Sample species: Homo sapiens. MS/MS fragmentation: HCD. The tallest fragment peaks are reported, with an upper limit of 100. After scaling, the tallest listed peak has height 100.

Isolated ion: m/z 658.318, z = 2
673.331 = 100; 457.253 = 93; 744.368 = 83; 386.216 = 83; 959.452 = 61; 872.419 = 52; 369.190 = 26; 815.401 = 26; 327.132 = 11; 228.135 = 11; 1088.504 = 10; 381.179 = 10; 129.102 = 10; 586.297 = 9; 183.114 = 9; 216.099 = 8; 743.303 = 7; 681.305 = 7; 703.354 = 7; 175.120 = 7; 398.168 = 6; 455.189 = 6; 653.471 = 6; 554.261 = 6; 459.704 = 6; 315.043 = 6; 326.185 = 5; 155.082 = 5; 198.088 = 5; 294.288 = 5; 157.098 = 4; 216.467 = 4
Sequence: AGVESGAASEAPGGR, probability 0.99
Molecular formula: C52H86N18O22
Calculated monoisotopic mass: 1314.6164 Da
Matched intensity: 86%
Bonds covered: 10 of 14
Annotation:
129.102	internal GV-CO
155.082	internal PG
157.098	internal GV
175.120	y1
198.088	internal SGA-H2O
216.099	internal SGA
228.135	b3
369.190	y4-NH3
386.216	y4
457.253	y5
554.261	b7-H2O
586.297	y6
673.331	y7
744.368	y8
815.401	y9
872.419	y10
959.452	y11
1088.504	y12